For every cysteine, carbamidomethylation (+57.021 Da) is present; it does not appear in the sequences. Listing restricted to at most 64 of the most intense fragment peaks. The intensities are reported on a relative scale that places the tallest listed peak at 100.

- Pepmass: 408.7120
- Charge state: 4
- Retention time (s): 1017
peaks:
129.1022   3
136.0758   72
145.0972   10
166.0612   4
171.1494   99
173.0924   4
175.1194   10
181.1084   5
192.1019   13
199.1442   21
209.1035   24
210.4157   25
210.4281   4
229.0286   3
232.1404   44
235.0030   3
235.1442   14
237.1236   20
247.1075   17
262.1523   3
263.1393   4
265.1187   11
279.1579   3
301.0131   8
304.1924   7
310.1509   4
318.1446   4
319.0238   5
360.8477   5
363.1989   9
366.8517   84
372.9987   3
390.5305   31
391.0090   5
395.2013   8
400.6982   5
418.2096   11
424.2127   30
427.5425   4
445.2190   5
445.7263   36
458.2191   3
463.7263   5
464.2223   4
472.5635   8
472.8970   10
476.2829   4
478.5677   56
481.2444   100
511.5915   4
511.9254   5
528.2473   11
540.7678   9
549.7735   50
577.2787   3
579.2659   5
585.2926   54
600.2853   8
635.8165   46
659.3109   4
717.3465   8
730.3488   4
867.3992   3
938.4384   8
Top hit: VVYTAHATATGGRDGR
Confidence in the match: 0.99
Formula: C68H110N24O23
Explained intensity: 81%
Bond coverage: 10 of 15
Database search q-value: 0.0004
Protein's organism: Cupriavidus necator
Observed mass: 1630.819 Da
Peaks accounted for: 136.0758 imm(Y), 145.0972 internal TA-CO, 171.1494 a2, 173.0924 internal TA, 175.1194 y1, 181.1084 internal AH-CO, 199.1442 b2, 209.1035 internal AH, 232.1404 y2, 235.1442 internal VY-CO, 237.1236 internal YT-CO, 247.1075 internal YT-H2O, 263.1393 internal VY, 265.1187 internal YT, 310.1509 internal TAH, 366.8517 y11+++, 390.5305 y12+++, 395.2013 y8++, 424.2127 y13+++, 445.7263 y9++, 478.5677 y14+++, 481.2444 y10++, 511.5915 y15+++, 511.9254 y15+++ 13C, 540.7678 y11-H2O++, 549.7735 y11++, 585.2926 y12++, 600.2853 y6-NH3, 635.8165 y13++, 717.3465 y14++

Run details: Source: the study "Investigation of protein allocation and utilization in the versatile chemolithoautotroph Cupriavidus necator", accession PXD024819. Sampled organism(s): Cupriavidus necator H16. Recorded for this sample: strain: H16 (DSM 428); genome: GCA_000009285.2; material: whole cells; setting: chemostat steady state; medium: minimal medium, ammonium limitation (fructose carbon source); dilution rate: 0.20 per hour. Digestion protease: trypsin. Precursors were fragmented using HCD; instrument: Q Exactive HF.